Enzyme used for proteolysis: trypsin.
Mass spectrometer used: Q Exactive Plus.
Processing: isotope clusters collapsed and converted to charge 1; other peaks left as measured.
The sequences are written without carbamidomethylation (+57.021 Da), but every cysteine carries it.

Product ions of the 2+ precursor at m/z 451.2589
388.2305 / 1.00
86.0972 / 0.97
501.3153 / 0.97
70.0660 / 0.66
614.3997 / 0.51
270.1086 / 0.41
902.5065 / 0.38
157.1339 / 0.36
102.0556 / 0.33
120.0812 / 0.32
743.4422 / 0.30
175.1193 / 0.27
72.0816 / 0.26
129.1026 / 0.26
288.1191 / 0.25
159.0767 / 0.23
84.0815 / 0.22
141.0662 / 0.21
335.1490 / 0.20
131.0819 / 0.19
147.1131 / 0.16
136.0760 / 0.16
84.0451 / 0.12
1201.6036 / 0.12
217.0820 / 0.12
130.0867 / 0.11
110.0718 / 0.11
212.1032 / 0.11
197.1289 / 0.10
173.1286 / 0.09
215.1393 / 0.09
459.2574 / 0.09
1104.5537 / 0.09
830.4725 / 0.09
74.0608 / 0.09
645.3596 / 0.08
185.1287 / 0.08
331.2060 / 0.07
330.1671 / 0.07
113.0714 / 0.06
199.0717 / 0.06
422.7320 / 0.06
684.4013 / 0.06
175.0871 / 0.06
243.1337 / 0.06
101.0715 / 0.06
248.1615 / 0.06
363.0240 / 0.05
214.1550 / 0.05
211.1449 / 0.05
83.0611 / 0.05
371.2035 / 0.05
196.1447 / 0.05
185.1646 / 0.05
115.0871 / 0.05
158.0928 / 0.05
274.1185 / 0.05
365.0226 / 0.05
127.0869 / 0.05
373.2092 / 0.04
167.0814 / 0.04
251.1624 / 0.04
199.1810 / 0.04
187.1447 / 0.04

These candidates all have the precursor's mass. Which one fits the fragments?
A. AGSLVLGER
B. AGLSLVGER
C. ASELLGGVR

C (ASELLGGVR).

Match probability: 99%
Interpreted peaks:
y1 +R: 175.1193
y3 +GV: 331.2060
y4 +G: 388.2305
y5 +L: 501.3153
y5^2: 251.1624
y6 +L: 614.3997
y7 +E: 743.4422
y8 +S: 830.4725
b2 +AS: 159.0767
b3 +E: 288.1191
y1-17: 158.0928
y4-17: 371.2035
b2-18: 141.0662
b3-18: 270.1086
a2: 131.0819
int(SE-18): 199.0717
int(EL-28): 215.1393
int(SE): 217.0820
int(EL): 243.1337
int(SEL): 330.1671
V immonium: 72.0816
E-18 immonium: 84.0451
L/I immonium: 86.0972
E immonium: 102.0556